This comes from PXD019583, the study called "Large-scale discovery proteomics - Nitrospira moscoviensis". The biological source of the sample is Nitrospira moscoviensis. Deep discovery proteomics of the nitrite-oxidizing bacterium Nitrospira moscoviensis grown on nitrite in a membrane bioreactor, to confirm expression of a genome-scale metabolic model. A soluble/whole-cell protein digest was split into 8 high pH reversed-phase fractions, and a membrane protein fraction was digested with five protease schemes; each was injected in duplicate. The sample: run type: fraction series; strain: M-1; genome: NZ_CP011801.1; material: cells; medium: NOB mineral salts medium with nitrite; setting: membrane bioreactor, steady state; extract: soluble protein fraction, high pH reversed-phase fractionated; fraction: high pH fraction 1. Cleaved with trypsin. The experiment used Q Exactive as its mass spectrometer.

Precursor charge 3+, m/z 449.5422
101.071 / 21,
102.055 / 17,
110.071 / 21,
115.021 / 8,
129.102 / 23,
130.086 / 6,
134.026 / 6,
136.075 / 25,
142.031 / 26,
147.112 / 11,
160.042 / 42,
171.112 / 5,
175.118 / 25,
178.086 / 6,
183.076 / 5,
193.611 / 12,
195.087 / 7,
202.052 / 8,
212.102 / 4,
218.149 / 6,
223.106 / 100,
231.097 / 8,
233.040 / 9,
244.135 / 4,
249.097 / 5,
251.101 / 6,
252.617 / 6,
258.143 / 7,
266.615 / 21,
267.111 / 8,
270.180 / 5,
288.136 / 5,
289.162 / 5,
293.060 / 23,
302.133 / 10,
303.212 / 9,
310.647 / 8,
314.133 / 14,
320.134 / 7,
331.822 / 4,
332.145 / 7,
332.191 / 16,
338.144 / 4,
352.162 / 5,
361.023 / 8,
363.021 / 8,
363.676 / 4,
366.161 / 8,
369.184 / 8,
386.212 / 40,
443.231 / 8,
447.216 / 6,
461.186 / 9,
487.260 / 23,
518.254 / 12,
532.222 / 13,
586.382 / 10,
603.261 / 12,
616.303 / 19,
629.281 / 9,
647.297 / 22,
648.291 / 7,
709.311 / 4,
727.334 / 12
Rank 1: GHHEAAQETPNR, almost certain, 99%
Mods: none | Chemical formula: C54H83N21O20 | Theoretical neutral mass: 1345.6123 Da | Cleavages seen: 10 of 11 | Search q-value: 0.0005 | Precursor neutral mass: 1345.605 Da
Annotation: imm. Q 101.071, imm. E 102.055, imm. H 110.071, y1+ 175.118, y3++ 193.611, b2+ 195.087, b4++ 231.097, y4++ 244.135, b5++ 266.615, y2+ 289.162, b6++ 302.133, b3-H2O+ 314.133, internal HEA-H2O 320.134, b3+ 332.145, internal HEA 338.144, y6-H2O++ 363.676, b7++ 366.161, y3-NH3+ 369.184, y3+ 386.212, b4+ 461.186, y4+ 487.260, b5+ 532.222, b6+ 603.261, y5+ 616.303, y6-NH3+ 727.334